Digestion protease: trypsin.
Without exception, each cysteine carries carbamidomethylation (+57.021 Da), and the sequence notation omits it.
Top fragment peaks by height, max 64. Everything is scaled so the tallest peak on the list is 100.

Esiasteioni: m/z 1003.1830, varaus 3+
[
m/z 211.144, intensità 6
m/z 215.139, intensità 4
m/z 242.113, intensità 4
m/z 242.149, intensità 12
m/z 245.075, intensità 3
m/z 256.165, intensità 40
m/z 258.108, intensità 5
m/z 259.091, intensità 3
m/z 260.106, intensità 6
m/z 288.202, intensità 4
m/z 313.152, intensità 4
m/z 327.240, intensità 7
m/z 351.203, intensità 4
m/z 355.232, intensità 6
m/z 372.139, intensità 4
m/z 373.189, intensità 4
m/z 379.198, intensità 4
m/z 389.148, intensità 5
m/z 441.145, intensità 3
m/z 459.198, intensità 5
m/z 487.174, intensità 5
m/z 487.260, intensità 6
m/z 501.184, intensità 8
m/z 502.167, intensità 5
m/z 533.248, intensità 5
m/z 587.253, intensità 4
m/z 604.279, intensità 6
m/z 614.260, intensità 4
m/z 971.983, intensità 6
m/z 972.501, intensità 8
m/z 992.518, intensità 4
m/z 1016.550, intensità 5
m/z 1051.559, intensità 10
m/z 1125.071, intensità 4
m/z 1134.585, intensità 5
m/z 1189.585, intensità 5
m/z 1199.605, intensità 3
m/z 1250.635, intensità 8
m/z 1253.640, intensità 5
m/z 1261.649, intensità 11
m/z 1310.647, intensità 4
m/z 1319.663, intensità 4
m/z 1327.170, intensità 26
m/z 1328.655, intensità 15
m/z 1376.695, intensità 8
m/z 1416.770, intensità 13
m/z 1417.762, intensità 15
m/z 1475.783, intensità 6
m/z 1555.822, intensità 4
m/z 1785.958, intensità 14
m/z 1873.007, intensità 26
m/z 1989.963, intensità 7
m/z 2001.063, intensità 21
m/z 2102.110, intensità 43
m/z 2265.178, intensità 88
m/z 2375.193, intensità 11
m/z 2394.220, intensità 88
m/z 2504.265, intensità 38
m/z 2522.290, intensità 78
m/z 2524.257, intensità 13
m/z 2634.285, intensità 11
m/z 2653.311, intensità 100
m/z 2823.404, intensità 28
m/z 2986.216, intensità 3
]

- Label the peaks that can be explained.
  {"533.248": "y4", "604.279": "y5", "1016.550": "y9", "1416.770": "y13", "1785.958": "y17", "1873.007": "y18", "2001.063": "y19", "2102.110": "y20", "1051.559": "y20^2+", "2265.178": "y21", "2394.220": "y22", "2522.290": "y23", "1261.649": "y23^2+", "2653.311": "y24", "1327.170": "y24^2+", "1376.695": "y25^2+", "2823.404": "y26", "256.165": "b3", "355.232": "b4", "459.198": "y3-NH3", "587.253": "y5-NH3", "1555.822": "y14-NH3", "992.518": "y19-NH3^2+", "2504.265": "y23-H2O", "327.240": "a4", "242.149": "internal AAV", "258.108": "internal QE", "260.106": "internal MQ", "373.189": "internal AAVM", "389.148": "internal MQE", "1417.762": "y13 13C"}

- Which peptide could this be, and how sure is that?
  IAAVMQEYTQSGGVRPFGVSLLVAGWDR
Match confidence: 0.99

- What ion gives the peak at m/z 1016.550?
  The peak at m/z 1016.550 is assigned to y9, which represents the last 9 residues (SLLVAGWDR), charge 1+.